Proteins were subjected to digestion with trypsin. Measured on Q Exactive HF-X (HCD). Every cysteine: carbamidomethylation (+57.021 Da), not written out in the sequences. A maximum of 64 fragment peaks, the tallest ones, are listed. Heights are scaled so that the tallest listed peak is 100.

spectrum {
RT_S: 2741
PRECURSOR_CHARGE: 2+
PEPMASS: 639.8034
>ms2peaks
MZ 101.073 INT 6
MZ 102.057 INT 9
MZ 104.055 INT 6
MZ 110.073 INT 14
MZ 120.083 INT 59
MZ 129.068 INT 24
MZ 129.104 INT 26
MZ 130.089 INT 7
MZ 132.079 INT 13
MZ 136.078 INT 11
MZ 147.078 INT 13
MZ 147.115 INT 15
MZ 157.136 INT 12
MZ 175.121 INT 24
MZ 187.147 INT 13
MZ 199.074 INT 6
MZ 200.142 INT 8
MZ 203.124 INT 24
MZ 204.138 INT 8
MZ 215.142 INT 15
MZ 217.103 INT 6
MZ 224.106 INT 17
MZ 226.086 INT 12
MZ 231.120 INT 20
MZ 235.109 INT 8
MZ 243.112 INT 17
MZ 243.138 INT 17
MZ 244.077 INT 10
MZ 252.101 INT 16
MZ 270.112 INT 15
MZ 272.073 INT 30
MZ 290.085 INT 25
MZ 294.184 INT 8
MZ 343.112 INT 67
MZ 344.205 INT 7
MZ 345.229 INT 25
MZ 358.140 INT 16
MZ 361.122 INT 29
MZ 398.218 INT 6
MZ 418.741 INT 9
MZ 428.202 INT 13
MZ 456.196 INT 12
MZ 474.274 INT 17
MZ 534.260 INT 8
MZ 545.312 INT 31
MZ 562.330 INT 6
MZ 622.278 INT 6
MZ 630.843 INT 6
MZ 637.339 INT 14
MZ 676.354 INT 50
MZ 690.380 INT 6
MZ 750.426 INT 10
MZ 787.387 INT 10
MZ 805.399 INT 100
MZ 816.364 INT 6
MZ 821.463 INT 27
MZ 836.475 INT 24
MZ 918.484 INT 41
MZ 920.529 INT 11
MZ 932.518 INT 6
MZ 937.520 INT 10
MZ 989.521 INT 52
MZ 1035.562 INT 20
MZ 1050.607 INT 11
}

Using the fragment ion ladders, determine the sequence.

The 2+ precursor at m/z 639.8034 corresponds to a neutral mass of 1277.592 Da.

y ions, from the C-terminus, starting at water plus a proton (19.018):
y1 175.121: +156.103 = R
y3 345.229: +170.108 = a gap (could be A + V, or G + L/I, in either order)
y4 474.274: +129.045 = E
y5 545.312: +71.038 = A
y6 676.354: +131.042 = M
y7 805.399: +129.045 = E
y8 918.484: +113.085 = L/I
y9 989.521: +71.037 = A
Interval from the last y ion to the full peptide (MH+): 289.08 = a gap (could be C(+57.02) + E, in either order)

From a start of one proton (1.007), the b ions read from the N-terminal end:
b2 290.085: +289.078 = a gap (could be C(+57.02) + E, in either order)
b3 361.122: +71.037 = A

Combined: [289.078 Da]ALEMAE[170.108 Da]R. These steps give only the mass of each gap. L stands for leucine or isoleucine, which have the same mass.

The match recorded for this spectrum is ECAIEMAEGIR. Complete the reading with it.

- EC(+57.02): calculated 289.073, observed 289.078
- GI: calculated 170.106, observed 170.108
The peptide's calculated mass is 1277.574 Da.

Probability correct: 99%
Peak assignments:
175.12 → y1
345.23 → y3
474.27 → y4
545.31 → y5
676.35 → y6
805.40 → y7
918.48 → y8
989.52 → y9
290.09 → b2
361.12 → b3
787.39 → y7-18
272.07 → b2-18
343.11 → b3-18
456.20 → b4-18
102.06 → a1
215.14 → internal IE-28
243.14 → internal IE
104.06 → M immonium
Likely co-fragmented peptide: NQDVALYEIGR, charge 2, m/z 639.34; its peaks: b2 243.11, b3 358.14, y5 637.34, y6 750.43, y7 821.46, y8 920.53, y9 1035.56